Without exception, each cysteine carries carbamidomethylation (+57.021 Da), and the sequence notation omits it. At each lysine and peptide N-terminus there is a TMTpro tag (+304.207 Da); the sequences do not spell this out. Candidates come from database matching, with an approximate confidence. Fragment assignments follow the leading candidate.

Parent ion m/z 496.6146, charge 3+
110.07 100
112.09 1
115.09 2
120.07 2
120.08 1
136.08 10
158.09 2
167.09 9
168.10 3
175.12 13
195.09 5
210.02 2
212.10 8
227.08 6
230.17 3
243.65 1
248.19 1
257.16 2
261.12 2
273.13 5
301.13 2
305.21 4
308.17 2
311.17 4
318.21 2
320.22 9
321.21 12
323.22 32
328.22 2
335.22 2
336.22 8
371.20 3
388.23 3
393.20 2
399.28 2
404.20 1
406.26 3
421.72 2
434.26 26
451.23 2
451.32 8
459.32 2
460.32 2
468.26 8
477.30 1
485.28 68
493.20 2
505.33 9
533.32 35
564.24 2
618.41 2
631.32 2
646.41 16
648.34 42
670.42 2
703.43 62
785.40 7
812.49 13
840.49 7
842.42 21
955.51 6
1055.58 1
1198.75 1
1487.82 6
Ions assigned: y1+ +R at 175.12 | y3+ +NV at 388.23 | y4+ +P at 485.28 | y5+ +Y at 648.34 | y6+ +H at 785.40 | y6++ at 393.20 | y7+ +G at 842.42 | y7++ at 421.72 | y8+ +L at 955.51 | b1+ +E at 434.26 | b2+ +V at 533.32 | b3+ +L at 646.41 | b4+ +G at 703.43 | b5+ +H at 840.49 | y1-NH3+ at 158.09 | y2-NH3+ at 257.16 | y3-NH3+ at 371.20 | y4-NH3+ at 468.26 | y5-NH3+ at 631.32 | a1+ at 406.26 | a2+ at 505.33 | a3+ at 618.41 | a5+ at 812.49 | prec+ at 1487.82 | int GH-CO at 167.09 | int GH at 195.09 | int PN at 212.10 | int YP at 261.12 | int HY-CO at 273.13 | int HY at 301.13 | int LGH at 308.17 | int PNV at 311.17 | imm. H at 110.07 | imm. R-NH3 at 112.09 | imm. Y at 136.08 | whole tag at 305.21
Ranked matches:
1. EVLGHYPNVR (99%)
Formula: C61[13C]7H107N17[15N]2O18
Theoretical neutral mass: 1486.8217 Da
Precursor error: +0.2 ppm
Bond coverage: 8 of 9
Neutral mass: 1486.822 Da
Order not fixed by the main ion series: N8-V9

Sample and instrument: The proteins were cleaved with trypsin. Mass spectrometer: Orbitrap Exploris 480. Peaks come from MaxQuant's processed lists, in which most multiply charged fragments are given as 1+.